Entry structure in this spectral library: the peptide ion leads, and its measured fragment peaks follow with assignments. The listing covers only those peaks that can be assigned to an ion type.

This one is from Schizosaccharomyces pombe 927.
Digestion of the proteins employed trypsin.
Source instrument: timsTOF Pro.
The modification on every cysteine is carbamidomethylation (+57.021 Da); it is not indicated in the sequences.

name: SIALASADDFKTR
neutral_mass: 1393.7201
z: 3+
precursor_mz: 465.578
peak_mz: [387.233, 404.260, 496.746, 551.330, 560.280, 666.356, 701.378, 729.388, 781.386, 852.425, 939.453, 992.486, 1010.497]
rel: [9, 25, 12, 78, 9, 97, 34, 9, 100, 65, 71, 17, 47]
label: ["y_3-17", "y_3", "y_9-18^2", "y_4", "b_11^2", "y_5", "a_8", "b_8", "y_6", "y_7", "y_8", "y_9-18", "y_9"]
Conf.: 0.99

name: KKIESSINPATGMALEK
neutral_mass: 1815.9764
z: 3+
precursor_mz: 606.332
peak_mz: [276.155, 370.284, 459.242, 460.270, 499.320, 526.296, 576.818, 586.359, 600.655, 648.349, 655.375, 656.365, 673.387, 749.388, 768.460, 786.473, 820.427, 900.514, 917.473, 1031.521]
rel: [9, 14, 26, 27, 9, 9, 9, 10, 9, 27, 16, 18, 27, 100, 14, 36, 54, 74, 93, 9]
label: ["y_2", "b_3", "y_9^2", "y_4", "b_4", "b_10-17^2", "b_11-17^2", "b_5", "precursor-17^3", "y_6", "b_6-18", "b_6-17", "b_6", "y_7", "b_7-18", "b_7", "y_8", "b_8", "y_9", "y_10"]
Conf.: 0.99

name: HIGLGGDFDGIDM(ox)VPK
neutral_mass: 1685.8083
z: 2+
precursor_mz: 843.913
peak_mz: [223.159, 244.163, 251.147, 393.260, 421.250, 485.225, 490.269, 650.324, 797.396, 811.910, 835.412, 912.421, 969.444, 1549.774, 1686.814]
rel: [4, 18, 6, 3, 3, 5, 6, 11, 7, 13, 4, 11, 6, 16, 100]
label: ["a_2", "y_2", "b_2", "a_4", "b_4", "b_10^2", "y_4", "b_7", "b_8", "precursor-64^2", "precursor-17^2", "b_9", "b_10", "y_15", "precursor"]
Conf.: 0.99